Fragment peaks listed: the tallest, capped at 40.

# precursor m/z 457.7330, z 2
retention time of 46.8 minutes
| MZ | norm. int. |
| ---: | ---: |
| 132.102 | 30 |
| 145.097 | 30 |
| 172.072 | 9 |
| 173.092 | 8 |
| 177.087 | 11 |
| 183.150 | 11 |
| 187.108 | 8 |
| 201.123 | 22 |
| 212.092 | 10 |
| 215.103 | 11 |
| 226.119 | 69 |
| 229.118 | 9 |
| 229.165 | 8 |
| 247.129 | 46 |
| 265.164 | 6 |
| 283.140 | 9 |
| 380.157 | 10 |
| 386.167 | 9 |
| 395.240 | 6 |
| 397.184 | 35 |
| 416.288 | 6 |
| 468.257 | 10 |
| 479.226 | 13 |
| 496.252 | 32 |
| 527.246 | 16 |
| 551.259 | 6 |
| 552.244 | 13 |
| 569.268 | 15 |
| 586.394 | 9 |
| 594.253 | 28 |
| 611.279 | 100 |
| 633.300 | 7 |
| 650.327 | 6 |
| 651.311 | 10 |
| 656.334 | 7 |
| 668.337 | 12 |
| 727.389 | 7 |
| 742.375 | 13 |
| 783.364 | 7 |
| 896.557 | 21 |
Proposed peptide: TAPQGNVDL, probability 99%
Mods: none
Monoisotopic mass: 913.4505 Da
Error: +1.0 ppm
Share of listed intensity explained: 56%
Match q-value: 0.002
From protein: Farnesyl pyrophosphate synthase (FDPS, P14324)
Measured neutral mass: 913.451 Da
Order taken from the database: T1-A2, P3-N6
Ion assignments: 132.102 = y1; 145.097 = a2; 173.092 = b2; 229.118 = y2-H2O; 247.129 = y2; 283.140 = int(PQG); 386.167 = int(GNVD); 397.184 = int(PQGN); 496.252 = int(PQGNV); 551.259 = b6-H2O; 552.244 = b6-NH3; 569.268 = b6; 611.279 = int(PQGNVD); 650.327 = b7-H2O; 651.311 = b7-NH3; 668.337 = b7; 742.375 = y7; 783.364 = b8

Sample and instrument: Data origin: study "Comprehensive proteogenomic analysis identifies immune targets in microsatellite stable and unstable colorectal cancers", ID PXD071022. Derived from Homo sapiens. Sample conditions: material: primary tumor tissue (colon); clinical group: colorectal adenocarcinoma; extract: HLA class I peptides (W6/32 immunoprecipitation). The samples were not digested with a protease. The data come from Orbitrap Ascend.